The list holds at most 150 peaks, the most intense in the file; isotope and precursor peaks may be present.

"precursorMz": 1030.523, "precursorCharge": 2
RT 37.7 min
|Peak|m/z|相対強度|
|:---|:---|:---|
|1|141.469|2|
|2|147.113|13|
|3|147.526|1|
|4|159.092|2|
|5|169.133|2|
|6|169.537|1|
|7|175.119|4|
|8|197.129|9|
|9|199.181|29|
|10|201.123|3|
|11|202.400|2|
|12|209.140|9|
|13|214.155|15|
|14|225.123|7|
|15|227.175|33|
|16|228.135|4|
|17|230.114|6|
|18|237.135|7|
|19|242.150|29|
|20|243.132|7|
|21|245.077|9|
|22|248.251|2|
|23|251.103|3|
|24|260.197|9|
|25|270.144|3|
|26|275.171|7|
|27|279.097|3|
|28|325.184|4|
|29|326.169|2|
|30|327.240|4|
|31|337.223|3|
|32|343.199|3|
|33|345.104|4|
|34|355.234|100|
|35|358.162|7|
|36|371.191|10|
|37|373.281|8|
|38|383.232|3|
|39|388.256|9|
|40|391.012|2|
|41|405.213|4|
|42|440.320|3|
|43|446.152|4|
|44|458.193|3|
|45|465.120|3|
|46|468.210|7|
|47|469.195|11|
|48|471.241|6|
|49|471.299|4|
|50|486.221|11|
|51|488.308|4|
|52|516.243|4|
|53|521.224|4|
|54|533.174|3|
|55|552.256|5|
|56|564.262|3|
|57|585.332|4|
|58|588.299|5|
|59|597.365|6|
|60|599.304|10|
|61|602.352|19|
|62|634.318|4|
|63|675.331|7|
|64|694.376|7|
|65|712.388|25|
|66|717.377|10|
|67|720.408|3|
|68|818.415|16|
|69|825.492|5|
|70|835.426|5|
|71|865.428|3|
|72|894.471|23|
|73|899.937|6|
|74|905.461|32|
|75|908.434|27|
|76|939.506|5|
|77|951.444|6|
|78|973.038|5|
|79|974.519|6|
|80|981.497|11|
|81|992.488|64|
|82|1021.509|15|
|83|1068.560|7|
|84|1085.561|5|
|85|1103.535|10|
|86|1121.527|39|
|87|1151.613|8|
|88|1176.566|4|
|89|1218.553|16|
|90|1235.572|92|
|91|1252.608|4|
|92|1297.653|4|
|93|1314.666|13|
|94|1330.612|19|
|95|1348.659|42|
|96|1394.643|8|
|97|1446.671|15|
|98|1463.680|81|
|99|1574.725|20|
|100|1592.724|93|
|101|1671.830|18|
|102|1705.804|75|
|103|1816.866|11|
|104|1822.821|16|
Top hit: ILQIEDLNESSTDNDLIK (very high, 99%)
Matched intensity: 73%
Bonds covered: 16 of 17
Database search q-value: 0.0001
Peak identities: 147.113 -> y1 | 199.181 -> a2 | 214.155 -> int. LQ-CO | 225.123 -> int. IE-H2O | 227.175 -> b2 | 228.135 -> int. LN | 242.150 -> int. LQ | 243.132 -> int. IE | 245.077 -> int. ED | 260.197 -> y2 | 327.240 -> a3 | 337.223 -> b3-H2O | 345.104 -> int. DND | 355.234 -> b3 | 358.162 -> int. IED | 371.191 -> int. QIE | 373.281 -> y3 | 446.152 -> int. TDND | 486.221 -> int. QIED | 488.308 -> y4 | 597.365 -> b5 | 602.352 -> y5 | 694.376 -> b6-H2O | 712.388 -> b6 | 717.377 -> y6 | 818.415 -> y7 | 905.461 -> y8 | 908.434 -> y16-H2O^2 | 939.506 -> b8 | 992.488 -> y9 | 1021.509 -> precursor-H2O^2 | 1068.560 -> b9 | 1121.527 -> y10 | 1218.553 -> y11-NH3 | 1235.572 -> y11 | 1348.659 -> y12 | 1446.671 -> y13-NH3 | 1463.680 -> y13 | 1574.725 -> y14-H2O | 1592.724 -> y14 | 1705.804 -> y15

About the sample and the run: Sampled organism(s): Arabidopsis thaliana. Experimental condition: strain: PSB-D; material: cell suspension culture. The peptides come from proteins digested with trypsin. Data acquired on Q Exactive.